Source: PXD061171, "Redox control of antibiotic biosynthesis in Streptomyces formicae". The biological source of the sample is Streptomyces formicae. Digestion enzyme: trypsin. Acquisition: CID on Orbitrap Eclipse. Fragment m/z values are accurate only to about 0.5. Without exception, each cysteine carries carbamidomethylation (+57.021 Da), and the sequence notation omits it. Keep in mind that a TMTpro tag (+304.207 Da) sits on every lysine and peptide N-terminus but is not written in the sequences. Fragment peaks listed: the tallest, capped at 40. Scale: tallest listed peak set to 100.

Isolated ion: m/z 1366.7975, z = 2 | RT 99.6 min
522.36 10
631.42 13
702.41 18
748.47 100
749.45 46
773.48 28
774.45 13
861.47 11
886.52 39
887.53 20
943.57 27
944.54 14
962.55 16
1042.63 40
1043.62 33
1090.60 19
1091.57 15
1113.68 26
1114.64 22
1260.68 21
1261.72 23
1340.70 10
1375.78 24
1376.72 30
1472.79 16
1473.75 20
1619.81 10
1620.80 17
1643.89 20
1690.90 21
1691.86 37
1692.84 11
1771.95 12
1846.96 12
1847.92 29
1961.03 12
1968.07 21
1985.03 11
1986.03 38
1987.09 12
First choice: LNVAALGVAFDPAVQTLPEAK
Assignment confidence: firm, 99%
Lower-ranked matches: none close
Molecular formula: C113[13C]14H208N26[15N]4O35 | Monoisotopic mass: 2731.5769 Da | Matched intensity: 71% | Cleavages seen: 14 of 20 | Taxon: Streptomyces formicae | Neutral mass: 2731.580 Da | Order not fixed by the main ion series: L1-V3, F10-D11, A13-V14, P18-E19, A20-K21
Labelled peaks: 522.36 (y2); 748.47 (y4); 861.47 (y5); 962.55 (y6); 1090.60 (y7); 1260.68 (y9); 1619.81 (y12); 1690.90 (y13); 1846.96 (y15); 631.42 (b3); 702.41 (b4); 773.48 (b5); 886.52 (b6); 943.57 (b7); 1042.63 (b8); 1113.68 (b9); 1375.78 (b11); 1985.03 (b17); 1340.70 (y10-NH3); 1771.95 (y14-H2O); 1968.07 (b17-NH3); 1472.79 (y11 or b12); 749.45 (y4 13C); 774.45 (b5 13C); 887.53 (b6 13C); 1043.62 (b8 13C); 1091.57 (y7 13C); 1114.64 (b9 13C)